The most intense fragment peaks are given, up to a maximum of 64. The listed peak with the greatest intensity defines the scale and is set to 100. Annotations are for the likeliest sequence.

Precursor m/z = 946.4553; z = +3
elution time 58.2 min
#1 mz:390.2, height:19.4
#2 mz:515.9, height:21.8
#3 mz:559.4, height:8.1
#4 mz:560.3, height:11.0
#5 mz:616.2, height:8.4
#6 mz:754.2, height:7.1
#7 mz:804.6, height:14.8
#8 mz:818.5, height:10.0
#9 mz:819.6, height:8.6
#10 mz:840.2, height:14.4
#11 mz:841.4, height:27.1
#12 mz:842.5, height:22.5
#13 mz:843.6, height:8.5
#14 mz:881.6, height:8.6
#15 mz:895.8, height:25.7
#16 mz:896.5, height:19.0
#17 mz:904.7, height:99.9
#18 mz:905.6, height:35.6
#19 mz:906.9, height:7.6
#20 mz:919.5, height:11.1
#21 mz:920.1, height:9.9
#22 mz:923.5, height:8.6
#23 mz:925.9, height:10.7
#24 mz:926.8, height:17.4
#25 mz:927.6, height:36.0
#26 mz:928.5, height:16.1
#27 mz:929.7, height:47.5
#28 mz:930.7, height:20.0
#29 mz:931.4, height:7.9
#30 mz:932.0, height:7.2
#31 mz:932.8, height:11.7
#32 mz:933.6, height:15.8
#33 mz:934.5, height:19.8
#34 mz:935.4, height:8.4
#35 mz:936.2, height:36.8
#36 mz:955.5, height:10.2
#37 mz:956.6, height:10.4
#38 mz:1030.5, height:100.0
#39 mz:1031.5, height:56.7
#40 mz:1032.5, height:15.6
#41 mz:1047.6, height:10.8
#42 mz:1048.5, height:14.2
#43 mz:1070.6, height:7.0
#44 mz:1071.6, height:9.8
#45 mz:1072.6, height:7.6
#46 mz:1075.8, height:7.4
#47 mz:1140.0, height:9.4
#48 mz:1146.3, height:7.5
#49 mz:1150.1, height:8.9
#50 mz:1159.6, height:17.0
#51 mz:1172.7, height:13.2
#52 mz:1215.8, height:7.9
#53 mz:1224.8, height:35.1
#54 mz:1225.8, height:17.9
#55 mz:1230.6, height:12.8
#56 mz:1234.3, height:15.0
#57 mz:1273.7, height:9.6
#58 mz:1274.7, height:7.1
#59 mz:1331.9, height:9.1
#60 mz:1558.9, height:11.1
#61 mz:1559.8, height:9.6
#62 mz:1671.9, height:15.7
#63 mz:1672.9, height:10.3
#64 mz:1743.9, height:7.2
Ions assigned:
390.2,y3
560.3,y5
933.6,y8
1030.5,y9
515.9,y9++
1159.6,y10
1230.6,y11
919.5,y16++
1150.1,y20++
1234.3,y22++
804.6,b14++
840.2,b15++
904.7,b16++
1224.8,b22++
1215.8,b22-H2O++
818.5,y7 or y14++
1331.9,b12 or b24++
1031.5,y9 isotope
Candidate: EKIPASQVFTTEFEAEPDEEAVSQR 99%
Molecular formula: C123H189N31O46 | Backbone bonds with an ion: 9 of 24 | Measured neutral mass: 2836.344 Da | Order taken from the database: E1-I3, P4-A5, S6-F9, T10-E14, D18-E20, A21-V22, S23-R25

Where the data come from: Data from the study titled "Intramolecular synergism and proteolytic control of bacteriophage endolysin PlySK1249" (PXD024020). The study's record names Streptococcus agalactiae FSL S3-026 and Streptococcus dysgalactiae subsp. equisimilis SK1249. The protein sample was treated with trypsin for digestion. Expect fragment mass errors of up to 0.5 m/z.